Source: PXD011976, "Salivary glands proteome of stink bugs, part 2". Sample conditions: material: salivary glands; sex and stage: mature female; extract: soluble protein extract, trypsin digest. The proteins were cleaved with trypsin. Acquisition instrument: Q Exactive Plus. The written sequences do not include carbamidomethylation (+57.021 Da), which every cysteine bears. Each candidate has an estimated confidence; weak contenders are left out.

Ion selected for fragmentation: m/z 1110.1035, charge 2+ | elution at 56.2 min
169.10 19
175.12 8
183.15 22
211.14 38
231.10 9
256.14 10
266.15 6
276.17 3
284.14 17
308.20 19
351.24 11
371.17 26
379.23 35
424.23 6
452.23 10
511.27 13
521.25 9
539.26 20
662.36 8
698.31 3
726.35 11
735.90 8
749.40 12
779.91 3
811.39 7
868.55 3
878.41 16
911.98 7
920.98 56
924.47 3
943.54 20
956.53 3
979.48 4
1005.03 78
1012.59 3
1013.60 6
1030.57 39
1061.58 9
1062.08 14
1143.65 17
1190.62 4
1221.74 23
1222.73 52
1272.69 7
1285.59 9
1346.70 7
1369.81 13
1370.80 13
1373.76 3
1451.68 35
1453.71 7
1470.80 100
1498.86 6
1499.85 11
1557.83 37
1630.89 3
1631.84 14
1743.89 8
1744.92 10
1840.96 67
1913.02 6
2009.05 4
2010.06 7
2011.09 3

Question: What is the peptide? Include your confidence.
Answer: PLPAPWSPTEISPNVMLITR
Conf.: 99%

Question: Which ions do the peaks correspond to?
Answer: {"internal PA": 169.10, "y1": 175.12, "a2": 183.15, "b2": 211.14, "internal TE": 231.10, "internal PW-CO": 256.14, "internal PAP": 266.15, "y2": 276.17, "internal PW": 284.14, "b3": 308.20, "a4": 351.24, "internal PWS": 371.17, "b4": 379.23, "internal PAPW": 452.23, "internal PAPWS": 539.26, "b6": 662.36, "internal PWSPTE": 698.31, "y13++": 735.90, "b7": 749.40, "y16-H2O++": 911.98, "y16++": 920.98, "y8": 943.54, "y18++": 1005.03, "y9": 1030.57, "y19++": 1061.58, "y19++ iso1": 1062.08, "y10": 1143.65, "y11": 1272.69, "y13": 1470.80, "y14": 1557.83, "y15": 1743.89, "y16": 1840.96, "y18": 2009.05, "y18 iso1": 2010.06}

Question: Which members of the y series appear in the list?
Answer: y1, y2, y8, y9, y10, y11, y13, y14, y15, y16, y18 and y19.